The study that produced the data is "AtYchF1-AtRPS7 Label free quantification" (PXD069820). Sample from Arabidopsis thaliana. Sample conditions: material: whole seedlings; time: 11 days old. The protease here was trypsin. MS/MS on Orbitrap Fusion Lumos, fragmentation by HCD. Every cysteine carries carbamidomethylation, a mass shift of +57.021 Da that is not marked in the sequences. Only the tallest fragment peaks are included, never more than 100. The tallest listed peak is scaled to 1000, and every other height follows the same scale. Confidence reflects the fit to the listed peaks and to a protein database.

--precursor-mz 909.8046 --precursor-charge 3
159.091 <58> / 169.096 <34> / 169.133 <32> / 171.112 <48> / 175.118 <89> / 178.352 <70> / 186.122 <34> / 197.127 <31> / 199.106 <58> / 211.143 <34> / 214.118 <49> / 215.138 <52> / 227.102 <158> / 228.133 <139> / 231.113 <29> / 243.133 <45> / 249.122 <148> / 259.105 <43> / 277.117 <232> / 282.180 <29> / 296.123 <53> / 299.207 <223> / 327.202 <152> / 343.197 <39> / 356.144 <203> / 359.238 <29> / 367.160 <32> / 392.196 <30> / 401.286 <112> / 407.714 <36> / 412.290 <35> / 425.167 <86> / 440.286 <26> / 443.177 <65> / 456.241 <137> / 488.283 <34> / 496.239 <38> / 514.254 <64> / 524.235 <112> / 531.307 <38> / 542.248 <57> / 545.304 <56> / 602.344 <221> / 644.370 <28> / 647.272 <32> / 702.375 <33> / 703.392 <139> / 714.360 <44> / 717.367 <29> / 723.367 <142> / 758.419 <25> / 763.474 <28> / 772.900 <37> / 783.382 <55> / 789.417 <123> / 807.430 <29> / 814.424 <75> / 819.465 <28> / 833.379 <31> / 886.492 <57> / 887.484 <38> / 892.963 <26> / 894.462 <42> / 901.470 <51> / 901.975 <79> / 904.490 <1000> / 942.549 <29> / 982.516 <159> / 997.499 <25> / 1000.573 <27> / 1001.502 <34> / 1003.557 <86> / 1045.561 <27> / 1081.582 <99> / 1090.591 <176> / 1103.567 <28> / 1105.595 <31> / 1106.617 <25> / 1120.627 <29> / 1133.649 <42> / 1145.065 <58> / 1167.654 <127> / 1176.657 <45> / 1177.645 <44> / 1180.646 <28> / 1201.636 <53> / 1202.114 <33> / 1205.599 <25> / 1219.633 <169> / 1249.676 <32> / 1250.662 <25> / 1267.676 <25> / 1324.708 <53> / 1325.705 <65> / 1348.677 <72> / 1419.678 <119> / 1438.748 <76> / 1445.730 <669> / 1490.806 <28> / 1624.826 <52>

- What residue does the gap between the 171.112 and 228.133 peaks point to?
  Spacing 57.021 -> glycine (G), residue mass 57.021.

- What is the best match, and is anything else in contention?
  IGGVIGYDNTLWNGSVVAPPDAPMRK (99%)

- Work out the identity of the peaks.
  {"y4": 531.307, "y5 +A": 602.344, "y6 +D": 717.367, "y7 +P": 814.424, "y7(2+)": 407.714, "y8(2+) +P": 456.241, "y9 +A": 982.516, "y10 +V": 1081.582, "y11 +V": 1180.646, "y12 +S": 1267.676, "y13 +G": 1324.708, "y14 +N": 1438.748, "y15 +W": 1624.826, "b2 +IG": 171.112, "b3 +G": 228.133, "b4 +V": 327.202, "b5 +I": 440.286, "b11": 1103.567, "y12-18": 1249.676, "y12-17": 1250.662, "a4": 299.207, "a5": 412.290, "Imm-W": 159.091, "y13+i": 1325.705}
Looks chimeric with: LEGDRESTLGFVDLLR, charge 2, m/z 910.48; its peaks: y1 175.118, b2 243.133, y3 401.286, y7 819.465, y10 1120.627, b13 1419.678